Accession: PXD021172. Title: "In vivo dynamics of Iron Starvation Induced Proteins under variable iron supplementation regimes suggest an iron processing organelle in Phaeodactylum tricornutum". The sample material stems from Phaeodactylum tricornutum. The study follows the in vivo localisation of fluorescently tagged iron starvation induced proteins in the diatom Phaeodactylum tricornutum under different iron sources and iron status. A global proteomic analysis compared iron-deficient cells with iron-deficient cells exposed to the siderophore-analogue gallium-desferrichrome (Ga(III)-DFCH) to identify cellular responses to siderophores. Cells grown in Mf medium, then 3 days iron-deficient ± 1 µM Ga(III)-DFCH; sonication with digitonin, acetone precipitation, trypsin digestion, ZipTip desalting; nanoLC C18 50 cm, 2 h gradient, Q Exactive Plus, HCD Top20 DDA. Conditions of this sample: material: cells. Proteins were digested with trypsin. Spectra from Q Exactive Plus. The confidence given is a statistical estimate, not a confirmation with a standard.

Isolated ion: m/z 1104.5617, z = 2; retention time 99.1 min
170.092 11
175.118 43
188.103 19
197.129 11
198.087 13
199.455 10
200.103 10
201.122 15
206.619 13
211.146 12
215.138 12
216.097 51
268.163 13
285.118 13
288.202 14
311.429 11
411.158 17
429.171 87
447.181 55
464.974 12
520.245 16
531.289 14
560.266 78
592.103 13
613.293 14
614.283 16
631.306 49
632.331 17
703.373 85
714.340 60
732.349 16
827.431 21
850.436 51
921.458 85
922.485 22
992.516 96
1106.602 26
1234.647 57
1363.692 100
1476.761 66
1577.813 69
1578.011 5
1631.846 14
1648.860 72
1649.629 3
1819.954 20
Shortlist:
#1 (cam)-SASSGLATLEEIAAFATNELR, probability 75%
#2 anything else, probability 25%
Annotated peaks:
170.092 11 ?
175.118 43 y1
188.103 19 a2
197.129 11 internal TL-18
198.087 13 b2-18
199.455 10 ?
200.103 10 ?
201.122 15 ?
206.619 13 ?
211.146 12 ?
215.138 12 internal TL
216.097 51 b2
268.163 13 ?
285.118 13 b3-18
288.202 14 y2
311.429 11 ?
411.158 17 ?
429.171 87 b5-18
447.181 55 b5
464.974 12 ?
520.245 16 ?
531.289 14 y4
560.266 78 b6
592.103 13 ?
613.293 14 b7-18
614.283 16 ?
631.306 49 b7
632.331 17 y5
703.373 85 y6
714.340 60 b8-18
732.349 16 b8
827.431 21 b9-18
850.436 51 y7
921.458 85 ?
922.485 22 ?
992.516 96 y9
1106.602 26 ?
1234.647 57 y11
1363.692 100 y12
1476.761 66 y13
1577.813 69 y14
1578.011 5 ?
1631.846 14 y15-17
1648.860 72 y15
1649.629 3 ?
1819.954 20 ?